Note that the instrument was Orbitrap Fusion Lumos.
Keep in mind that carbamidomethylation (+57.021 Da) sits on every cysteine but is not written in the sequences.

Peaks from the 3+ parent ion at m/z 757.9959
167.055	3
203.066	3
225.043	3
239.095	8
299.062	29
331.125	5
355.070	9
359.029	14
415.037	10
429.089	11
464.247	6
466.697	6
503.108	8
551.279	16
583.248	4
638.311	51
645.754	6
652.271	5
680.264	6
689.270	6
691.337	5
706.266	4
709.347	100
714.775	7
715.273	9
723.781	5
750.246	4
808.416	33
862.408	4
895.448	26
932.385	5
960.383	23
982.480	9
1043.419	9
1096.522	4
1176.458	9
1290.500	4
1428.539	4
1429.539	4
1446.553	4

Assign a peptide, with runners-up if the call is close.
SDSGVHS[+79.9663]PITDNSSVASSTTSR
Confidence: 95%

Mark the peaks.
709.35 = y7; 638.31 = y6; 808.42 = y8; 895.45 = y9; 960.38 = b9; 551.28 = y5; 1043.42 = b10-H2O; 982.48 = y10; 1176.46 = b11; 680.26 = b13-H2O^2; 689.27 = b13^2; 645.75 = b12^2; 464.25 = y4; 691.34 = y7-H2O; 932.39 = a9; 652.27 = b7-H3PO4; 723.78 = b14-H2O^2; 331.13 = internal-TDN; 583.25 = b6; 1446.55 = b14-H2O; 1096.52 = y11; 750.25 = b7; 862.41 = b9-H3PO4; 1290.50 = b12; 203.07 = b2